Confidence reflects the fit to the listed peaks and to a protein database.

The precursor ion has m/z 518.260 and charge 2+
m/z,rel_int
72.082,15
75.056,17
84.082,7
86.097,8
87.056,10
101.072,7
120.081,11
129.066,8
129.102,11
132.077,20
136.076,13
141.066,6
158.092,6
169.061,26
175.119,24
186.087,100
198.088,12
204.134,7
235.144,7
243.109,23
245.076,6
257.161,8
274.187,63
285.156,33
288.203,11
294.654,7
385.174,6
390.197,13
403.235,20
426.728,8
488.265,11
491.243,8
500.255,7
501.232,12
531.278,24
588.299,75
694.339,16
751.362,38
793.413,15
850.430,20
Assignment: GQVYPTGEK[Carbamidomethyl], 40%; else GQVYPTGE[Carbamidomethyl]K, 35%
Ions assigned, taking the likeliest candidate: {"y1": 204.134, "y3": 390.197, "y4": 491.243, "y5": 588.299, "y5^2": 294.654, "y6": 751.362, "y7": 850.430, "b2": 186.087, "b3": 285.156, "b2-17": 169.061, "a2": 158.092, "a3": 257.161, "int. PTGE": 385.174, "immonium V": 72.082, "immonium Q": 101.072, "immonium Y": 136.076}

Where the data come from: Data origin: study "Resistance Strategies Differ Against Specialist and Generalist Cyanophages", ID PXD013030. Recorded for this sample: organism: Synechococcus; treatment: cyanophage infection. enzyme=trypsin. For these measurements the instrument was Q Exactive and fragmentation was done by HCD.